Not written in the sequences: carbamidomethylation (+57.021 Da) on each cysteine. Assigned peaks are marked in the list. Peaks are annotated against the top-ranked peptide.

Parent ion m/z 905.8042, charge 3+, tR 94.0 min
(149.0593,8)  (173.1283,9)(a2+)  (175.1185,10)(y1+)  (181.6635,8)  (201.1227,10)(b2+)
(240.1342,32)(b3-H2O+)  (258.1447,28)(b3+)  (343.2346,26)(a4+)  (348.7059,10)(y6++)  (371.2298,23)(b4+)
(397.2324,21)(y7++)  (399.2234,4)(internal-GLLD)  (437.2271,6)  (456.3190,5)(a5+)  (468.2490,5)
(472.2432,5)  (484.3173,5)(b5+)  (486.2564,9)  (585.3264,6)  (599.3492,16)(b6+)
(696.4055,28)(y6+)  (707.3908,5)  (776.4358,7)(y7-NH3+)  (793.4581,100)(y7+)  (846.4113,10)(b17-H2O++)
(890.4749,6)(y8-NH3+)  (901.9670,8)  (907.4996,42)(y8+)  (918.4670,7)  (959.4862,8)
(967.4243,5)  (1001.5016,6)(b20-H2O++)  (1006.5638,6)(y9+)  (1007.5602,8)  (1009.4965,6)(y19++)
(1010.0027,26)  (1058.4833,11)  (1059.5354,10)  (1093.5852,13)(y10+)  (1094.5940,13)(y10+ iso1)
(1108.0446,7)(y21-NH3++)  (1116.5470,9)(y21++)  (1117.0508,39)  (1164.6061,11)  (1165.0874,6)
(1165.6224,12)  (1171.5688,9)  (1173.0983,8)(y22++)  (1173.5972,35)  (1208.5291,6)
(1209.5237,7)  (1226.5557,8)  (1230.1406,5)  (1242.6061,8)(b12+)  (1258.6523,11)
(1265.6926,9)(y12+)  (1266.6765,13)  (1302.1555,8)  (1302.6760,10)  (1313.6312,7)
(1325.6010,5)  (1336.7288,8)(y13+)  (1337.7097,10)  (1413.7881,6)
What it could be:
  ISGLLDVTDNVDHATASVNPPPEVVR, probability 0.99
Calculated mass: 2714.3875 Da | Intensity explained: 59% | Cleavages seen: 15 of 25 | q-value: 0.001 | Taxon: Mycobacterium tuberculosis | Observed mass: 2714.391 Da | Order not fixed by the main ion series: I1-S2, T8-D12, T15-A16, P21-V25

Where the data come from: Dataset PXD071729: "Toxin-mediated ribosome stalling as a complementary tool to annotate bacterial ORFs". The origin of the sample is Mycobacterium tuberculosis H37Rv. The enzyme used for digestion was trypsin. Recorded on Orbitrap Eclipse.